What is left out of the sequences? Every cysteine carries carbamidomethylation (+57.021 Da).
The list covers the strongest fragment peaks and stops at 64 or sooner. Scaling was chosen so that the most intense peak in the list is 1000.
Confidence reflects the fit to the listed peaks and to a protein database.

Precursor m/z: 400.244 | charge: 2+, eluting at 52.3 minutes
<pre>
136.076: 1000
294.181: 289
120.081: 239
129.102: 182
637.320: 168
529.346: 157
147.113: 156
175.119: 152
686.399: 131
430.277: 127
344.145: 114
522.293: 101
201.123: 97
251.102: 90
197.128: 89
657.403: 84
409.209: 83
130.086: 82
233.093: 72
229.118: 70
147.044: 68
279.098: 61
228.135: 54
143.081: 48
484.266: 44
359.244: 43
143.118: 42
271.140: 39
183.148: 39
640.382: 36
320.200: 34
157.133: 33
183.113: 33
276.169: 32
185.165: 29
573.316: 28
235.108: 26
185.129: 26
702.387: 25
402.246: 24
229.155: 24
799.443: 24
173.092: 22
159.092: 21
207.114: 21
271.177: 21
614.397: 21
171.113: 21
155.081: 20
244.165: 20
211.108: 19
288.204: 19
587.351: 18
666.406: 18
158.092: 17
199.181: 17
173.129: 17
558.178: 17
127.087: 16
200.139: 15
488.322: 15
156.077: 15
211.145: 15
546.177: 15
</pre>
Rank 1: [Carbamyl]-VQVAALR, probability 0.90
Modified residues: carbamylation on the N-terminus
Elemental formula: C34H62N12O10
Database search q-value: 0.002
Order not shown by the fragments: none
Fragment ions: {"y(1)": 175.119, "y(2)": 288.204, "y(3)": 359.244, "y(4)": 430.277, "y(5)": 529.346, "y(6)": 657.403, "b(1)": 143.081, "b(2)": 271.140, "y(1)-17": 158.092, "y(2)-17": 271.177, "y(6)-17": 640.382}

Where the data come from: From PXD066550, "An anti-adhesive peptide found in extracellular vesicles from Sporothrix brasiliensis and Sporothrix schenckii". Material from Sporothrix sp. was analysed. Proteolytic enzyme: trypsin. Precursors were fragmented using HCD; instrument: Orbitrap Exploris 480.